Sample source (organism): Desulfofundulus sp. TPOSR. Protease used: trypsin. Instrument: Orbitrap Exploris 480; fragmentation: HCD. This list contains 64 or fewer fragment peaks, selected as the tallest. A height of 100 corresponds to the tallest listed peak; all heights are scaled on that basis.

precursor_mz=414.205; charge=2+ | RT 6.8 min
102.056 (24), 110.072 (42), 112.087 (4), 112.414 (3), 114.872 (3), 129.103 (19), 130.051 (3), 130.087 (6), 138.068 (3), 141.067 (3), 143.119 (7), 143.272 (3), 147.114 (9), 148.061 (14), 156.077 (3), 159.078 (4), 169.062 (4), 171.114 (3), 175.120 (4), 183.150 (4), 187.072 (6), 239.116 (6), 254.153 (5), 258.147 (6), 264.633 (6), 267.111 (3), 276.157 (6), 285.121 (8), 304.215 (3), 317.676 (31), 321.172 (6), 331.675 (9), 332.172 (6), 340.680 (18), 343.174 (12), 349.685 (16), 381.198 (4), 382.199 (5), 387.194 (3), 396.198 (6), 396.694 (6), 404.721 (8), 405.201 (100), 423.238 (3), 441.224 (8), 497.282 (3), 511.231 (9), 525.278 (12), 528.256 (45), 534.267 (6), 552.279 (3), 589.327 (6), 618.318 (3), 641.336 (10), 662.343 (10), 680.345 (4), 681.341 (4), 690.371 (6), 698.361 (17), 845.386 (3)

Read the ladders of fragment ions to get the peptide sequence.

With a charge of 2+, the precursor at m/z 414.205 amounts to 826.395 Da as a neutral molecule.

y series, C-terminal residue first, counted from water plus a proton (19.018):
y1 148.061: +129.043 = E
y2 285.121: +137.060 = H
y3 441.224: +156.103 = R
y4 528.256: +87.032 = S
y5 641.336: +113.080 = L/I
y6 698.361: +57.025 = G
MH+ exceeds the last y ion by 129.04, corresponding to E

Start at 1.007 (a proton) and follow the b series from the N-terminus:
b 187.072: +186.065 = a gap that may be W, or A + D, or E + G (this step gives no order)
b 387.194: +200.122 = a gap that may be L/I + S, or T + V (this step gives no order)
b 680.345: +293.151 = a gap that may be H + R (this step gives no order)
Between the last b ion and the whole peptide (MH+ - H2O): 129.05 = E

Match = EGLSRHE, mass (calc.) = 826.393 Da. The masses do not tell L from I, so that choice is not read from the ladders.

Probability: 99%
Fragment annotation: a1 102.056; immonium H 110.072; immonium R-NH3 112.087; y1-H2O 130.051; internal GL-CO 143.119; y1 148.061; a2 159.078; b2-H2O 169.062; internal GL 171.114; b2 187.072; internal GLS 258.147; y4^2+ 264.633; y2-H2O 267.111; y2 285.121; y5^2+ 321.172; b6-H2O^2+ 331.675; b6^2+ 340.680; y6^2+ 349.685; b4 387.194; prec-H2O^2+ 405.201; y3 441.224; y4-NH3 511.231; b5-H2O 525.278; y4 528.256; y5 641.336; b6-H2O 662.343; b6 680.345; y6-NH3 681.341; y6 698.361